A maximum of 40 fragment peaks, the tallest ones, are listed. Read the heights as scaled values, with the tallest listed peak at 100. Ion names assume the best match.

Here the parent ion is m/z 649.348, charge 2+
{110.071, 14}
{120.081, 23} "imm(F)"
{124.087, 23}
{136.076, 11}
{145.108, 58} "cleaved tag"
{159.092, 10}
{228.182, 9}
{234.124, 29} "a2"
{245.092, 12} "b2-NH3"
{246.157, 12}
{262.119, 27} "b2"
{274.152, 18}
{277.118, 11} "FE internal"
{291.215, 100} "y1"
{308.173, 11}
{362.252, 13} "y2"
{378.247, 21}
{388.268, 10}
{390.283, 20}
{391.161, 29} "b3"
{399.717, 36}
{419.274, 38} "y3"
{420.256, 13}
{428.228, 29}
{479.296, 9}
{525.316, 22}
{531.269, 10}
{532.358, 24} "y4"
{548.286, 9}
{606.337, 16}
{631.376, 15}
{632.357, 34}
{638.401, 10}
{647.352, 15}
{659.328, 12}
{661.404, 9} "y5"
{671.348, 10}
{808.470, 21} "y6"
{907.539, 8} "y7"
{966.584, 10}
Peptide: NFEVFEIGAK[+144.1021] (almost certain, 99%)
Modifications: an iTRAQ 4-plex tag on K10
Calculated monoisotopic mass: 1296.6836 Da
Bonds covered: 8 of 9
Protein: Zona pellucida sperm-binding protein 3 receptor (Zp3r, Q60736)
Precursor neutral mass: 1296.681 Da
Order taken from the database: N1-F2

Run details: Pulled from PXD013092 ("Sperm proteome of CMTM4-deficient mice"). Sample species: Mus musculus. Conditions of this sample: material: sperm; itraq mix: Cmtm4 knockout and wild type. Digested with trypsin. Spectra from Q Exactive.